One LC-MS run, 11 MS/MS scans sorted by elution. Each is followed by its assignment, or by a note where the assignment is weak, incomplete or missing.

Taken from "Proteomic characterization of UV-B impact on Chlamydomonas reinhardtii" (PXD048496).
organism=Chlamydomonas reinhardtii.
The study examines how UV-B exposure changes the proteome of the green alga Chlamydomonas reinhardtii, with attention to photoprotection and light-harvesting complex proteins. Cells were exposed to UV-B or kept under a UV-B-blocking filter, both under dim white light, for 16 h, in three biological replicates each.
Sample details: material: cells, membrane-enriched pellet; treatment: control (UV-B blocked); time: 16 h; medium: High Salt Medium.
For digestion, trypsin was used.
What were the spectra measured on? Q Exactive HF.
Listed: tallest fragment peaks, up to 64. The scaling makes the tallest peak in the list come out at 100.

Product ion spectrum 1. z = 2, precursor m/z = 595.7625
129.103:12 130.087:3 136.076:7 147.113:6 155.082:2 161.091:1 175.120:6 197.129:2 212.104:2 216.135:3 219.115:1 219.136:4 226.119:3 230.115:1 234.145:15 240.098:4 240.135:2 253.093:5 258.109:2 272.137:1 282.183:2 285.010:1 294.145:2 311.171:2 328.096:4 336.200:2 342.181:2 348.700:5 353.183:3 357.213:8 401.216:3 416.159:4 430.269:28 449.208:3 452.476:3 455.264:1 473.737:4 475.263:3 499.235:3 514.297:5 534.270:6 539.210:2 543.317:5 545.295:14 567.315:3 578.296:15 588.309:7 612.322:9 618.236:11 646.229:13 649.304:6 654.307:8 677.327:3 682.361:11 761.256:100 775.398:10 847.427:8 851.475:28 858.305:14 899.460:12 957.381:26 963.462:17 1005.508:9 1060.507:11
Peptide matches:
* C(pyrocam)TTYHDPVSK (more likely than not)
Assignments: 147.113 is y1; 234.145 is y2; 430.269 is y4; 545.295 is y5; 682.361 is y6; 473.737 is y8++; 646.229 is b5; 761.256 is b6; 858.305 is b7; 957.381 is b8; 129.103 is y1-H2O; 130.087 is y1-NH3; 216.135 is y2-H2O; 328.096 is b3-H2O; 618.236 is a5; 197.129 is int PV; 253.093 is int HD; 416.159 is int YHD; 136.076 is immonium Y

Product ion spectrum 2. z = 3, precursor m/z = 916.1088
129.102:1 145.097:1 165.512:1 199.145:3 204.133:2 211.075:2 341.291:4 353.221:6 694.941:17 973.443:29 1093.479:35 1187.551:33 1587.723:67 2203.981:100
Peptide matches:
* VVTAGLGGSGSEAAGAAGAGDGVREEGAEGGK as its M+2 isotope (about even)
Assignments: 204.133 is y2; 1587.723 is y18; 973.443 is y22++; 2203.981 is y26; 1187.551 is y28++; 199.145 is b2; 129.102 is y1-H2O; 1093.479 is y26-H2O++; 353.221 is b4-H2O

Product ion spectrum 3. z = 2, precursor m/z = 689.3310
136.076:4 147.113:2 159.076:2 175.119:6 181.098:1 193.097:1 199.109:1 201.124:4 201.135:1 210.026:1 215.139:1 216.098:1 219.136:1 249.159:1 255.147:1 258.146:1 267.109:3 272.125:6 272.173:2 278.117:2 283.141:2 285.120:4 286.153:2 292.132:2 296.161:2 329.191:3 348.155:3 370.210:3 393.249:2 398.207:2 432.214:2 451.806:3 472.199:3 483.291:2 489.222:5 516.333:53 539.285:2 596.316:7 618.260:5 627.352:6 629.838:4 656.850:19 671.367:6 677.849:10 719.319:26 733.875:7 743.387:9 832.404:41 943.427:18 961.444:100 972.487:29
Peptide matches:
* GASSIELTEC(cam)GPR as its M+1 isotope (almost certain)
Monoisotopic mass: 1375.6402 Da
Protein match: Brix domain-containing protein (CHLRE_10g454100v5, A0A2K3DBD9)
Protein positions: 242-254
Assignments: 175.119 is y1; 272.173 is y2; 329.191 is y3; 489.222 is y4; 618.260 is y5; 719.319 is y6; 832.404 is y7; 961.444 is y8; 216.098 is b3; 255.147 is y2-NH3; 472.199 is y4-NH3; 943.427 is y8-H2O; 285.120 is b4-H2O; 398.207 is b5-H2O; 159.076 is int AS; 201.124 is int SI; 215.139 is int LT

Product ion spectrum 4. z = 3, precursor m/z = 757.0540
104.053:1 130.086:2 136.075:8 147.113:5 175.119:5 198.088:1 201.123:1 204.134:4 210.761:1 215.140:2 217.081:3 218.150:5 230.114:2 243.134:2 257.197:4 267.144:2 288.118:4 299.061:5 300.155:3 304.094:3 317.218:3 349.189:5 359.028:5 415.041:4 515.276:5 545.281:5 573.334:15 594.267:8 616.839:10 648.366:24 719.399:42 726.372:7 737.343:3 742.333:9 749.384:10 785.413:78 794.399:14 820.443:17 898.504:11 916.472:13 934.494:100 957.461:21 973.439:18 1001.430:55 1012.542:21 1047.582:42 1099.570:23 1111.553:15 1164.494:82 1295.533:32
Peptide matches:
* AC(cam)NKVQAGGAYTLNTASSVTVR as its M+1 isotope (highly likely)
Monoisotopic mass: 2267.1328 Da
Protein match: Uncharacterized protein (CHLRE_06g257150v5, A8HY08)
Protein positions: 59-80
Assignments: 175.119 is y1; 648.366 is y6; 719.399 is y7; 820.443 is y8; 934.494 is y9; 1047.582 is y10; 957.461 is b10; 916.472 is y9-H2O; 136.075 is immonium Y

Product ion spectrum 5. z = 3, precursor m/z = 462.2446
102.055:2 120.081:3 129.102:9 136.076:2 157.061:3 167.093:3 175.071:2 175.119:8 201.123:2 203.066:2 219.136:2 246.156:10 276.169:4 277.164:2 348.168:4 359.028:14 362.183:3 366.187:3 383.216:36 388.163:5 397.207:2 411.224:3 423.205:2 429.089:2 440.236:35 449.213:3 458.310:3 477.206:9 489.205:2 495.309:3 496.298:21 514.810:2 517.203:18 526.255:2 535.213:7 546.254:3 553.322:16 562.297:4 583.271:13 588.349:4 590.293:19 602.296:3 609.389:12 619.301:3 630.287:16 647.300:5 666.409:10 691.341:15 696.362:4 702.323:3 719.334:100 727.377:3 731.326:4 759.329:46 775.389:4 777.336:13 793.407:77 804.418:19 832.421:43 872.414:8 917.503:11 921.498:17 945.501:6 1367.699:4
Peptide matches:
* SDIFKPLGDYTK as its M+1 isotope (almost certain)
Monoisotopic mass: 1382.7082 Da
Protein match: CBS domain-containing protein (CHLRE_02g095077v5, A0A2K3E1J3)
Protein positions: 223-234
Assignments: 411.224 is y3; 526.255 is y4; 583.271 is y5; 696.362 is y6; 793.407 is y7; 397.207 is y7++; 921.498 is y8; 203.066 is b2; 619.301 is b11++; 129.102 is y1-H2O; 775.389 is y7-H2O; 175.071 is a2; 120.081 is immonium F; 136.076 is immonium Y

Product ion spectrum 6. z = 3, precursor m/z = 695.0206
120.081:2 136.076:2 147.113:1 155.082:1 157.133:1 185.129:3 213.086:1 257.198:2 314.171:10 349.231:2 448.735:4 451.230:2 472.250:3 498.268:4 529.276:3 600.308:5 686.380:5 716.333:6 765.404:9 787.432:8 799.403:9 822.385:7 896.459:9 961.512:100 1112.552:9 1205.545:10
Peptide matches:
* GFGAVEGAPPGVFPGAAAGPGGNK as its M+1 isotope (highly likely)
Monoisotopic mass: 2081.0330 Da
Assignments: 147.113 is y1; 472.250 is y5; 529.276 is y6; 600.308 is y7; 799.403 is y10; 896.459 is y11; 448.735 is y11++; 120.081 is immonium F

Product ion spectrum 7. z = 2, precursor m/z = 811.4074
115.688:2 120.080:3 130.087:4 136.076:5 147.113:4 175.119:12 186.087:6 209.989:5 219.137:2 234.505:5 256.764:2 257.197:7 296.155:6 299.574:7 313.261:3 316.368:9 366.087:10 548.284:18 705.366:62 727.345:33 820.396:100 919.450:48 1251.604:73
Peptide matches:
* GGALAGQFVDASPFQR as its M+1 isotope (highly likely)
Monoisotopic mass: 1619.8056 Da
Protein match: DNA-directed RNA polymerase subunit beta (CHLRE_07g322176v5, A0A2K3DJ39)
Protein positions: 834-849
Assignments: 175.119 is y1; 705.366 is y6; 820.396 is y7; 919.450 is y8; 1251.604 is y11; 186.087 is b3; 120.080 is immonium F

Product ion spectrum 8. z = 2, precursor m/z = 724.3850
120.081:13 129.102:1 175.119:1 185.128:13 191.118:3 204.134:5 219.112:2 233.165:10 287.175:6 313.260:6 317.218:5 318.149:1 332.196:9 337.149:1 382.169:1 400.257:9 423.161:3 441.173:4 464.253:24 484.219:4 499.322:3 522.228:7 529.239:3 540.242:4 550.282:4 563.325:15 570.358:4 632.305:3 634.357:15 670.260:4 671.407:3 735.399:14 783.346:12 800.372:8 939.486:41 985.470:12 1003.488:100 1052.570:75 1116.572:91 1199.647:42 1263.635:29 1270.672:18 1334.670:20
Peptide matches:
* IAFLD(-h2o)GNTAVM(ox)LGK (highly likely)
Monoisotopic mass: 1446.7541 Da
Assignments: 204.134 is y2; 317.218 is y3; 464.253 is y4; 563.325 is y5; 634.357 is y6; 735.399 is y7; 1003.488 is y10; 1116.572 is y11; 1263.635 is y12; 1334.670 is y13; 185.128 is b2; 332.196 is b3; 129.102 is y1-H2O; 400.257 is y4-CH4SO; 499.322 is y5-CH4SO; 570.358 is y6-CH4SO; 671.407 is y7-CH4SO; 939.486 is y10-CH4SO; 985.470 is y10-H2O; 1052.570 is y11-CH4SO; 550.282 is y11-NH3++; 1199.647 is y12-CH4SO; 1270.672 is y13-CH4SO; 191.118 is int AF-CO; 219.112 is int AF; 318.149 is int AVM(ox); 382.169 is int LD(-h2o)GN; 120.081 is immonium F

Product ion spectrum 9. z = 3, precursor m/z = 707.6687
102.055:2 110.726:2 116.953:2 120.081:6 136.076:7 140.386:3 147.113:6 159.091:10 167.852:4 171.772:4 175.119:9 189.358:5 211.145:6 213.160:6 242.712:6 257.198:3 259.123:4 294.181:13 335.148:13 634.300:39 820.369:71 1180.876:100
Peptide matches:
* VLAGQDTWSNEVWLADC(cam)R as its M+1 isotope (highly likely)
Monoisotopic mass: 2118.9793 Da
Protein match: Coatomer subunit beta (CHLRE_04g217921v5, A0A2K3DTG4)
Protein positions: 630-647
Assignments: 175.119 is y1; 335.148 is y2; 634.300 is y5; 820.369 is y6; 213.160 is b2; 102.055 is immonium E; 159.091 is immonium W

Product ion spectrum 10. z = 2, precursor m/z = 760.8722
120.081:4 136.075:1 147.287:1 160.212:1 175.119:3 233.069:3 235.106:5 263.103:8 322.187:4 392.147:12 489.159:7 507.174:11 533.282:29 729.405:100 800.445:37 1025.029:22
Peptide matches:
* (fo)-SFEDLTAPVPNFR (highly likely)
Monoisotopic mass: 1519.7307 Da
Assignments: 175.119 is y1; 322.187 is y2; 533.282 is y4; 729.405 is y6; 800.445 is y7; 263.103 is b2; 392.147 is b3; 507.174 is b4; 489.159 is b4-H2O; 235.106 is a2; 120.081 is immonium F

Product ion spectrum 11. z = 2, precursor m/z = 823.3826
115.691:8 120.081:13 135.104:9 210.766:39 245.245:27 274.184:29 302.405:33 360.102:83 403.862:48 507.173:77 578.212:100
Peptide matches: unidentified